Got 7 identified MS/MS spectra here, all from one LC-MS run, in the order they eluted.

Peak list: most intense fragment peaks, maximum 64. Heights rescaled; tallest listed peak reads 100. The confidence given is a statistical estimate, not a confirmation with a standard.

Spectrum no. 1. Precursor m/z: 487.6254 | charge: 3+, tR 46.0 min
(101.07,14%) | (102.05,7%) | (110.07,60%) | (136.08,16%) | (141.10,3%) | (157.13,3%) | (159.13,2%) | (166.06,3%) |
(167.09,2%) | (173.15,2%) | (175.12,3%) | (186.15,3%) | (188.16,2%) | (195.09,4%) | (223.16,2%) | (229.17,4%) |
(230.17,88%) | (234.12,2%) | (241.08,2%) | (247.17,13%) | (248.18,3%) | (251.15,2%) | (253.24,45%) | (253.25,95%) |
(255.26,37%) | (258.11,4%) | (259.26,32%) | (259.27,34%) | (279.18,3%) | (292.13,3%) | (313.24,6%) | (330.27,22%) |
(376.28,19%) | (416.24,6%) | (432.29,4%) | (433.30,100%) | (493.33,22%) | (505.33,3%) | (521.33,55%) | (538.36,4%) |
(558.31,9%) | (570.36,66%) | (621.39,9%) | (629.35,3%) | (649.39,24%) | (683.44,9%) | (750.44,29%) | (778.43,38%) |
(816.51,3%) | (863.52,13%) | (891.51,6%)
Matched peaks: 376.28 y1 +K[TMT6plex], 433.30 y2 +G, 570.36 y3 +H, 683.44 y4 +L, 521.33 b2 +K[TMT6plex]Y, 649.39 b3 +Q, 778.43 b4 +E, 891.51 b5 +L, 330.27 a1, 493.33 a2, 621.39 a3, 750.44 a4, 863.52 a5, 167.09 internal-HG-CO, 195.09 internal-HG, 223.16 internal-LH-CO, 251.15 internal-LH, 258.11 internal-QE, 292.13 internal-YQ, 101.07 immonium Q, 102.05 immonium E, 110.07 immonium H, 136.08 immonium Y, 230.17 whole tag
ID: K[TMT6plex]YQELHGK[TMT6plex] 90%
Calculated mass: 1459.8553 Da
Measured neutral mass: 1459.854 Da

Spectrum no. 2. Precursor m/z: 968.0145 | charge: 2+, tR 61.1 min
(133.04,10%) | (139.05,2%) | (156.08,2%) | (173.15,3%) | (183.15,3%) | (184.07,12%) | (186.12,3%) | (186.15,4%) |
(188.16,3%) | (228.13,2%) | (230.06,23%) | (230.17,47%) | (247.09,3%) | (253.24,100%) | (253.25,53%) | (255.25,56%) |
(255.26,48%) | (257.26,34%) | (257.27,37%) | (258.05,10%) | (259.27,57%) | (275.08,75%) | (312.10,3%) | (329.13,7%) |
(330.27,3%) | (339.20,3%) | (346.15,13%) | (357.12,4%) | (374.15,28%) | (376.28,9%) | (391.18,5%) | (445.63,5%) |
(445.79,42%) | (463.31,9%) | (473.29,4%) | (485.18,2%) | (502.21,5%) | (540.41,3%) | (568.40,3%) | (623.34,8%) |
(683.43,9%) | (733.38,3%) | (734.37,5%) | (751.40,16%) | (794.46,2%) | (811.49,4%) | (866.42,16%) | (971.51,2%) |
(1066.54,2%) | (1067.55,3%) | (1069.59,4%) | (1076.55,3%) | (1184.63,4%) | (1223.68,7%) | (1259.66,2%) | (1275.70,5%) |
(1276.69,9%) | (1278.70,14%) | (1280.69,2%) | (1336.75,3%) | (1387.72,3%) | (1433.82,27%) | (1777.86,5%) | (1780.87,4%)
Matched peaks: 376.28 y1 +K[TMT6plex], 463.31 y2 +S, 623.34 y3 +C[Carbamidomethyl], 751.40 y4 +Q, 866.42 y5 +D, 1223.68 y6 +K[TMT6plex], 1433.82 y8 +PI, 275.08 b2 +C[Carbamidomethyl]N, 374.15 b3 +V, 502.21 b4 +Q, 1184.63 b8, 733.38 y4-H2O, 734.37 y4-NH3, 258.05 b2-NH3, 357.12 b3-NH3, 485.18 b4-NH3, 133.04 a1, 247.09 a2, 346.15 a3, 339.20 internal-QPI, 568.40 internal-PIK[TMT6plex], 683.43 internal-PIK[TMT6plex]D, 811.49 internal-PIK[TMT6plex]DQ, 230.17 whole tag
ID: C[Carbamidomethyl]NVQPIK[TMT6plex]DQC[Carbamidomethyl]SK[TMT6plex] 99%
Calculated mass: 1934.0119 Da
Measured neutral mass: 1934.014 Da

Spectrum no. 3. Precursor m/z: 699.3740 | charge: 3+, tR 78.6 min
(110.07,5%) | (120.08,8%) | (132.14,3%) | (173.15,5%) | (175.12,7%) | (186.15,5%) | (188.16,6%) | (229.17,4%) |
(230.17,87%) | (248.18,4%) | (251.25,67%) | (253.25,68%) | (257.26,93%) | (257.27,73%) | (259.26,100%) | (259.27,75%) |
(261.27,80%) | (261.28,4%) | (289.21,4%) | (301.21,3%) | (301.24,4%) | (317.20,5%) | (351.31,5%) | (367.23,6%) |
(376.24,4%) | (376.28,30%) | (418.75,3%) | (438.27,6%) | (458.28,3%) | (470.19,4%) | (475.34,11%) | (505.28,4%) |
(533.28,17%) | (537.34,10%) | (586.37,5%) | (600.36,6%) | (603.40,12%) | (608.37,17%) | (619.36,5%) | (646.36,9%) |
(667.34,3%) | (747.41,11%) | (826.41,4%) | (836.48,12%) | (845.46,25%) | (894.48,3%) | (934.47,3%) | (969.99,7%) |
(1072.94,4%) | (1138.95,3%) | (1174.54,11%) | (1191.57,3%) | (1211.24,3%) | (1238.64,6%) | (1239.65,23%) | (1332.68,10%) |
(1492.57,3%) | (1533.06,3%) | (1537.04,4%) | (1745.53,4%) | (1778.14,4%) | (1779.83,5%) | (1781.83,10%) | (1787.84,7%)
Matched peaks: 376.28 y1 +K[TMT6plex], 619.36 y3 +NE, 845.46 y5 +PE, 317.20 b1 +[TMT6plex]-S, 533.28 b3 +SE, 646.36 b4 +I, 747.41 b5 +T, 894.48 b6 +F, 1332.68 y9-NH3, 289.21 a1, 376.24 a2, 505.28 a3, 120.08 immonium F, 230.17 whole tag
ID: [TMT6plex]-SSEITFSNRPENEK[TMT6plex] 90%
Calculated mass: 2095.0951 Da
Measured neutral mass: 2095.100 Da
Cleavage: one end was not made by the enzyme

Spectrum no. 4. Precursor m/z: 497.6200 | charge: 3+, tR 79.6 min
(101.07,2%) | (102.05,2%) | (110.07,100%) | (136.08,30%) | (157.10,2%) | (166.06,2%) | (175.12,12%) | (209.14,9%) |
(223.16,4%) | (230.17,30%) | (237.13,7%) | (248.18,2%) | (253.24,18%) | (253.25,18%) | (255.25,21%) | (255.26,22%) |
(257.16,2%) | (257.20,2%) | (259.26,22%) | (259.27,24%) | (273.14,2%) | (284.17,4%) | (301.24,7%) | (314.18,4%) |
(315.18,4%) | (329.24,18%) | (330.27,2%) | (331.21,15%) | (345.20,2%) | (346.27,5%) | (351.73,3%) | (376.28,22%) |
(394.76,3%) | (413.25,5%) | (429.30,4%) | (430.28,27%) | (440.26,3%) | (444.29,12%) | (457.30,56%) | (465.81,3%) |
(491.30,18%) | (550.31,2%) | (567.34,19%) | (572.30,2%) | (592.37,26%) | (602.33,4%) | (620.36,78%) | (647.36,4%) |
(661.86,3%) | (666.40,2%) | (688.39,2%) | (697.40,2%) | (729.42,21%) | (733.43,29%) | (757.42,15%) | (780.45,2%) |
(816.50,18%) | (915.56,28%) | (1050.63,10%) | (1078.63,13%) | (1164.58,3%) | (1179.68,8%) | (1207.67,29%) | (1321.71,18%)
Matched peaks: 376.28 y1 +K[TMT6plex], 491.30 y2 +D, 733.43 y4 +LE, 329.24 b1 +[TMT6plex]-V, 457.30 b2 +Q, 620.36 b3 +Y, 757.42 b4 +H, 602.33 y3-H2O, 572.30 y7-H2O++, 301.24 a1, 429.30 a2, 592.37 a3, 729.42 a4, 101.07 immonium Q, 102.05 immonium E, 110.07 immonium H, 136.08 immonium Y, 230.17 whole tag
ID: [TMT6plex]-VQYHLEDK[TMT6plex] via the M+1 peak 99%
Calculated mass: 1488.8342 Da
Measured neutral mass: 1489.838 Da (M+1 peak)

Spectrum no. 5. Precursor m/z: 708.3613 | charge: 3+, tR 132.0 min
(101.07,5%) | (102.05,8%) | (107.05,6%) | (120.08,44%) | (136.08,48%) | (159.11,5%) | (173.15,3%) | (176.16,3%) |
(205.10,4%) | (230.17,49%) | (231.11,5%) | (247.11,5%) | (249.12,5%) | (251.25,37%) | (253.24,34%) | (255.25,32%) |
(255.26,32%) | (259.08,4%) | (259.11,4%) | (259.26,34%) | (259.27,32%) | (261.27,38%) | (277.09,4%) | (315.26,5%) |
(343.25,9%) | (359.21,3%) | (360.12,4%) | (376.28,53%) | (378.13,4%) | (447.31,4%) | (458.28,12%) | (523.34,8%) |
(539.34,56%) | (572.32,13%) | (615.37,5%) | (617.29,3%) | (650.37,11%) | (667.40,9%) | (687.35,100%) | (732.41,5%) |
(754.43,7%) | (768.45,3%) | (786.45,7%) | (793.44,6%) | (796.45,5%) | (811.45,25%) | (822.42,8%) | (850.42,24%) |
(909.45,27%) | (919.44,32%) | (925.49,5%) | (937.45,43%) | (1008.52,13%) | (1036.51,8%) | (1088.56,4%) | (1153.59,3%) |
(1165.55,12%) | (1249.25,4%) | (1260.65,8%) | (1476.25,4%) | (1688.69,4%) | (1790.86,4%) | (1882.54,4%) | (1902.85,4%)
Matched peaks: 376.28 y1 +K[TMT6plex], 539.34 y2 +Y, 667.40 y3 +Q, 754.43 y4 +S, 811.45 y5 +G, 343.25 b1 +[TMT6plex]-L, 458.28 b2 +N[Deamidated], 572.32 b3 +N, 687.35 b4 +D, 850.42 b5 +Y, 937.45 b6 +S, 1036.51 b7 +V, 1165.55 b8 +E, 650.37 y3-NH3, 793.44 y5-H2O, 919.44 b6-H2O, 315.26 a1, 822.42 a5, 909.45 a6, 1008.52 a7, 205.10 internal-FG, 101.07 immonium Q, 102.05 immonium E, 120.08 immonium F, 136.08 immonium Y, 230.17 whole tag
ID: [TMT6plex]-LN[Deamidated]NDYSVEFGSQYK[TMT6plex] 95%
Calculated mass: 2122.0624 Da
Measured neutral mass: 2122.062 Da

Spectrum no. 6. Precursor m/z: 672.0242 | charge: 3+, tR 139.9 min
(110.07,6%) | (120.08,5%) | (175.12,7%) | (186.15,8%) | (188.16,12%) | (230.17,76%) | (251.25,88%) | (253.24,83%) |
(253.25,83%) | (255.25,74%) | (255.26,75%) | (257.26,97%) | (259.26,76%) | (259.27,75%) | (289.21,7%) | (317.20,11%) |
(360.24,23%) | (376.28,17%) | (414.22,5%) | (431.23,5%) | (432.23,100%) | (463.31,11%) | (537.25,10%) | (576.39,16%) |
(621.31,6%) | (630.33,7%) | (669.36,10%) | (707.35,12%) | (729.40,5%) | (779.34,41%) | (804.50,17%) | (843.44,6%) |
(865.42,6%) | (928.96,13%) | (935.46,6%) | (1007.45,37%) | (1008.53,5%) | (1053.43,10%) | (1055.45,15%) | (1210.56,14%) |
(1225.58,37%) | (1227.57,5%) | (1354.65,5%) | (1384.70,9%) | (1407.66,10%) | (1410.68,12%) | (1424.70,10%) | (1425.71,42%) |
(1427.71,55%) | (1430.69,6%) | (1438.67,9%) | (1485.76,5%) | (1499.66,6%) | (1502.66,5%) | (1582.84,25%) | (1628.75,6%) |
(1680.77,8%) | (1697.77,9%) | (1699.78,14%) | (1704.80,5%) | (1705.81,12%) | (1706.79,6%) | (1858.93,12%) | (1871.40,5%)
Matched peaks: 376.28 y1 +K[TMT6plex], 463.31 y2 +S, 576.39 y3 +L, 804.50 y5 +ID, 1582.84 y12, 317.20 b1 +[TMT6plex]-S, 432.23 b2 +D, 630.33 b4 +PT, 729.40 b5 +V, 843.44 b6 +N, 1210.56 b9 +MVD[Cation:Na], 1438.67 b11 +ID, 414.22 b2-H2O, 289.21 a1, 1410.68 a11, 230.17 whole tag
ID: [TMT6plex]-SDPTVNMVDIDLSK[TMT6plex] plus a sodium ion in place of a proton (+21.982 Da), site not determined 90%
Measured neutral mass: 2013.051 Da

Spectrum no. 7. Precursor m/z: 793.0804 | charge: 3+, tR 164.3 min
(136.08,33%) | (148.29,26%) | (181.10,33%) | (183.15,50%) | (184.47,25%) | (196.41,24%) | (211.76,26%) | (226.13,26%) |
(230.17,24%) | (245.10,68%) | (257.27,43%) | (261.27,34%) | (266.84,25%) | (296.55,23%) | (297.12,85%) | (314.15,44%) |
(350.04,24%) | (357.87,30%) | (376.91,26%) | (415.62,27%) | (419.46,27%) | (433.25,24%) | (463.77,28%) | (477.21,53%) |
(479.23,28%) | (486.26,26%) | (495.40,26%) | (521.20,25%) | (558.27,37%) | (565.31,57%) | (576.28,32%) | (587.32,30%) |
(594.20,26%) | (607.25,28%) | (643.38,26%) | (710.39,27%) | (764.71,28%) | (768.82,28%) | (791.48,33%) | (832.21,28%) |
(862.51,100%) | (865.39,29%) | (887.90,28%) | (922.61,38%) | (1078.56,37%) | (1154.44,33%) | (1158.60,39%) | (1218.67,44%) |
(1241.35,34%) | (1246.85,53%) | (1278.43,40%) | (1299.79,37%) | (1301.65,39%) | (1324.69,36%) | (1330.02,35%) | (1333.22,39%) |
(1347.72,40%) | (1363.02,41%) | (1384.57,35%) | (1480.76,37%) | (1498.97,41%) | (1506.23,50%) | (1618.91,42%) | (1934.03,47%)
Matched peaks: 565.31 y5, 791.48 y7 +II, 862.51 y8 +A, 1218.67 y11 +EQV, 1347.72 y12 +E, 314.15 b3 +QGQ, 477.21 b4 +Y, 576.28 b5 +V, 297.12 b3-NH3, 558.27 b5-H2O, 136.08 immonium Y
ID: QGQYVPM[Oxidation]PIEEQVAIIYAGVR 90%
Calculated mass: 2376.2148 Da
Measured neutral mass: 2376.219 Da

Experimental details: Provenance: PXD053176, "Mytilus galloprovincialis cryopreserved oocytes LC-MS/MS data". Sample: Mytilus galloprovincialis. Digestion protease: trypsin. For these measurements the instrument was LTQ Orbitrap Elite.